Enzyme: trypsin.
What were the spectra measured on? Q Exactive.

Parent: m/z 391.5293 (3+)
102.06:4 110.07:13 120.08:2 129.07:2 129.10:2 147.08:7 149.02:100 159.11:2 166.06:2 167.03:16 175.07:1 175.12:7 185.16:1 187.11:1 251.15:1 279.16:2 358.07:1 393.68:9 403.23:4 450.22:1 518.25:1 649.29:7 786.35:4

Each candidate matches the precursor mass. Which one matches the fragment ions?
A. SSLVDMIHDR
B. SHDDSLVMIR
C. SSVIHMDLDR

C; SSVIHMDLDR. Counting the matched b and y ions gives 4 for A, 1 for B and 8 for C.

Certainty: high, 99%
What each peak is: 110.07: imm. H, 147.08: a_2, 175.07: b_2, 175.12: y_1, 393.68: y_6^2+, 403.23: y_3, 450.22: y_7^2+, 518.25: y_4, 649.29: y_5, 786.35: y_6